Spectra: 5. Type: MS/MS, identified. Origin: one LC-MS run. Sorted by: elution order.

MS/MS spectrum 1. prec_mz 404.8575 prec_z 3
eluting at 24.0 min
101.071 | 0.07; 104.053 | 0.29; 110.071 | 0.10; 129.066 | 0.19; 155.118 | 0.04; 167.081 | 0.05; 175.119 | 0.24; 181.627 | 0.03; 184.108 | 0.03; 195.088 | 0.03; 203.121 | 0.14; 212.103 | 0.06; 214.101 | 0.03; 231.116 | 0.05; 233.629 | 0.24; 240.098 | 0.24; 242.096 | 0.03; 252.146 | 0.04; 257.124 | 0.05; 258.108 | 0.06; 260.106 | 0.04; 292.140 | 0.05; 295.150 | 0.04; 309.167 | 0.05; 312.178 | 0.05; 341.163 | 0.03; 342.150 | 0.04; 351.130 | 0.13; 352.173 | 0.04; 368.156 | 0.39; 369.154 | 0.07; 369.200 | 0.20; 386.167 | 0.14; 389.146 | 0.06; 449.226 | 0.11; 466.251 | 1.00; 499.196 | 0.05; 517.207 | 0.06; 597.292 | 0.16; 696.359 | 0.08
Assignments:
- y4, 466.251
- b3-18, 368.156
- imm. M, 104.053
- y4(2+), 233.629
- y1, 175.119
- b2-18, 240.098
- y3, 369.200
- y5, 597.292
- b3, 386.167
- internal MV-28, 203.121
- y4-17, 449.226
- imm. H, 110.071
- y6, 696.359
- imm. Q, 101.071
- b2, 258.108
- b4, 517.207
- internal QQ, 257.124
- internal PGH, 292.140
- b4-18, 499.196
- internal MV, 231.116
- y2, 312.178
- y2-17, 295.150
- y3-17, 352.173
- internal QM, 260.106
- internal GH, 195.088
Candidates:
- EQQMVMPGHR	secure, 99%
PTMs: none
Error: -2.7 ppm
Cleavages seen: 8 of 9
Measured neutral mass: 1211.551 Da

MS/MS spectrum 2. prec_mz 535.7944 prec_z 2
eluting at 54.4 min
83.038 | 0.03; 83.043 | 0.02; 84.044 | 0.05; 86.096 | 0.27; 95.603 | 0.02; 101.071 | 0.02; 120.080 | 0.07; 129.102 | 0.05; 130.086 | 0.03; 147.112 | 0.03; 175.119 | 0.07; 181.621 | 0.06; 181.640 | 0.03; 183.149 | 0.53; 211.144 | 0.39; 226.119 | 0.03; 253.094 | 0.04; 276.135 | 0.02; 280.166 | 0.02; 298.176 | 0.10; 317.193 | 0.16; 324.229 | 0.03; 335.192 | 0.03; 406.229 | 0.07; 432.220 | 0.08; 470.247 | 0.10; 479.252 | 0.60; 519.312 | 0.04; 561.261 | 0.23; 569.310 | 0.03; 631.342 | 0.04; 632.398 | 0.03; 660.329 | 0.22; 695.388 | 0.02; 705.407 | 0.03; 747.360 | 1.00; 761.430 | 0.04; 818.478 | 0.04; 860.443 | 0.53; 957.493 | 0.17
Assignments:
- y7, 747.360
- y9(2+), 479.252
- a2, 183.149
- y8, 860.443
- b2, 211.144
- imm. L/I, 86.096
- y5, 561.261
- y6, 660.329
- y9, 957.493
- y3, 317.193
- internal PLS, 298.176
- y9-18(2+), 470.247
- y4, 432.220
- y1, 175.119
- imm. E-18, 84.044
- b3, 324.229
- internal PLS-18, 280.166
Candidates:
- LPLSVEDAAR	secure, 99%
PTMs: none
Error: -2.4 ppm
Cleavages seen: 8 of 9
Measured neutral mass: 1069.574 Da
Probably co-isolated: TNKPQFQEIIASTK (3+), giving y1 147.112, y3 335.192, y4 406.229, y5 519.312, y6 632.398

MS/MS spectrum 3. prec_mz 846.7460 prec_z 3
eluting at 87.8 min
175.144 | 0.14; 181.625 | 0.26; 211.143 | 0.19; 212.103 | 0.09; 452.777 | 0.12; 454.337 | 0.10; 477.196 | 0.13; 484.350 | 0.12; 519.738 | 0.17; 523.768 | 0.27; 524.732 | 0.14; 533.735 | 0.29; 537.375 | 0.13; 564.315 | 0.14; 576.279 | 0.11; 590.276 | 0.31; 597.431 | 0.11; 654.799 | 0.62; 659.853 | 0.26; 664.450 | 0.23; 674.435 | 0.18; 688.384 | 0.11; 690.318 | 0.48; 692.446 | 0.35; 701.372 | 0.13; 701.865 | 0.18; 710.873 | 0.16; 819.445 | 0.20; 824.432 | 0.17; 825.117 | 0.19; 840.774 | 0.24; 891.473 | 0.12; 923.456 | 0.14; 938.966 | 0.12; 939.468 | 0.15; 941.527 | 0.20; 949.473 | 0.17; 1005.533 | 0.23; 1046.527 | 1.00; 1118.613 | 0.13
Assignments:
- y10, 1046.527
- b11(2+), 654.799
- b12(2+), 690.318
- b10(2+), 590.276
- b9(2+), 533.735
- y10(2+), 523.768
- internal LP, 211.143
- y9, 949.473
- y5, 564.315
- b9-18(2+), 524.732
- b8(2+), 477.196
Candidates:
- SVEM[Oxidation]HHESLLEALPGDNVGFNVK	probable, 90%
PTMs: oxidation on M4
Error: -2.3 ppm
Cleavages seen: 8 of 22
Measured neutral mass: 2537.216 Da

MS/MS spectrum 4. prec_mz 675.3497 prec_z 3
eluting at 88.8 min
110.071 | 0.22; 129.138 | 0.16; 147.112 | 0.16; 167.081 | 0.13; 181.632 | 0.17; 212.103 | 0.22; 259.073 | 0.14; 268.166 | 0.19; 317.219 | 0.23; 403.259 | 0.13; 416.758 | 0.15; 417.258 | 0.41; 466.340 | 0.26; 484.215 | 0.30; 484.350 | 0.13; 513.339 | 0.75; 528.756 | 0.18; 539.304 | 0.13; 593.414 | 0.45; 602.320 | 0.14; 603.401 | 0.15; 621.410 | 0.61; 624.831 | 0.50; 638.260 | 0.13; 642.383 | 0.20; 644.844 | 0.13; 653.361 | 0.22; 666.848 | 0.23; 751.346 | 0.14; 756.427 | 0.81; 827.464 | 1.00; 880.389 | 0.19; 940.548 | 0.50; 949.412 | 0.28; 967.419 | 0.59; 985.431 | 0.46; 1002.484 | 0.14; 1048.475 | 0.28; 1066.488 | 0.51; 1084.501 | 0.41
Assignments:
- y8, 827.464
- y7, 756.427
- y5, 513.339
- b8-18, 967.419
- b9-18, 1066.488
- y9, 940.548
- b8, 985.431
- b9, 1084.501
- b8-18(2+), 484.215
- y3, 317.219
- imm. H, 110.071
- y6, 642.383
- internal PVA, 268.166
- b7-18, 880.389
- y1, 147.112
- b6-18, 751.346
- b2-18, 259.073
- b5-18, 638.260
Candidates:
- EM[Oxidation]LEHLESVLANEPVAVK	probable, 90%
PTMs: oxidation on M2
Error: -1.1 ppm
Cleavages seen: 8 of 17
Protein: Probable alpha,alpha-trehalose-phosphate synthase [UDP-forming] 7 (TPS7, Q9LMI0)
Location: 720-737
Measured neutral mass: 2023.027 Da

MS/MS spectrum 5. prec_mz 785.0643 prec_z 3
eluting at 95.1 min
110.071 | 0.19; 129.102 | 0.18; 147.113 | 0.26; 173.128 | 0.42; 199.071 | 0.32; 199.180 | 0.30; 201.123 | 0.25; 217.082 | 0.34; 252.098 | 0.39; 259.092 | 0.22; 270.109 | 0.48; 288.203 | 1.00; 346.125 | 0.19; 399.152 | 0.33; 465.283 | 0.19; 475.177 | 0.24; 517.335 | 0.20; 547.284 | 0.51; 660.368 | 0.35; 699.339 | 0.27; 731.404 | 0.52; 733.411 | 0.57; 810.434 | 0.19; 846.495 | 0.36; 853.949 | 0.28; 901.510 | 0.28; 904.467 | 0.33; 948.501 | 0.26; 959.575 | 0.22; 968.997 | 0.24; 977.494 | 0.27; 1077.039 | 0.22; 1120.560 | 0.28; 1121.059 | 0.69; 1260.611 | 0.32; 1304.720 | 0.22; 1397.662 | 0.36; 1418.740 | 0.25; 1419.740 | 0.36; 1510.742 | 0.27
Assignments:
- y2, 288.203
- y21(2+) 13C, 1121.059
- y7, 731.404
- y5, 547.284
- a2, 173.128
- y13, 1397.662
- y6, 660.368
- y12, 1260.611
- y21(2+), 1120.560
- y9, 901.510
- y13(2+), 699.339
- y14, 1510.742
- b2, 201.123
- y20(2+), 1077.039
- imm. H, 110.071
- internal SEE, 346.125
Candidates:
- ISEETGLLLHDEDGLAISGDIR	probable, 90%
PTMs: none
Error: -4.2 ppm
Cleavages seen: 10 of 21
Measured neutral mass: 2352.171 Da

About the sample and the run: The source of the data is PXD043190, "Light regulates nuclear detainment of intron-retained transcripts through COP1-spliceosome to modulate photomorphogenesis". The specimen is from Arabidopsis thaliana. Experimental condition: genotype: DCS2 overexpression (YFP tag); treatment: immunoprecipitation bait DCS2 (YFP tag). Digestion was done with trypsin. Instrument and fragmentation method: Orbitrap Fusion, HCD.